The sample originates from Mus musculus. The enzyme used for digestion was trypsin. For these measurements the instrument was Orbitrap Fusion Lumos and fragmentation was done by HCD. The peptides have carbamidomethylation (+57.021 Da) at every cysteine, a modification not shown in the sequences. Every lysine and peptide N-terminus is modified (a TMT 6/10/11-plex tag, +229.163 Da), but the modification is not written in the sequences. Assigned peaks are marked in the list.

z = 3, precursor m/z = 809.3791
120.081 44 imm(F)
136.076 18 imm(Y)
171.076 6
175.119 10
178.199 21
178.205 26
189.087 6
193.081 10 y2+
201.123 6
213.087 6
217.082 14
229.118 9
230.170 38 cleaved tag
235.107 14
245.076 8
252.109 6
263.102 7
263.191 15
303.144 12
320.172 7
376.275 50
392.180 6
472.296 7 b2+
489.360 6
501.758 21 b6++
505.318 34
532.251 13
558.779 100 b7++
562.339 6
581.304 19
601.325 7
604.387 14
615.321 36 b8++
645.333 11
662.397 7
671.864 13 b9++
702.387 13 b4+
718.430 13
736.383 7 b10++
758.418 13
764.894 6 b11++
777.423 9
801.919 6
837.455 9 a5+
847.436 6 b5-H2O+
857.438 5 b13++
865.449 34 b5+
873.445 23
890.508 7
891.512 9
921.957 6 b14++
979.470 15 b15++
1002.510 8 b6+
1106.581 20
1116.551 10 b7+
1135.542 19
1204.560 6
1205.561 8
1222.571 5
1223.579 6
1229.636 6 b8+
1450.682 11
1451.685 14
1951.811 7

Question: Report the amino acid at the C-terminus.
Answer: Residue: serine (S).

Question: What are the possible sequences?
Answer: EIETYHNLLEGGQEDFESS - confident, 99%

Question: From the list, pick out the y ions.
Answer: y2.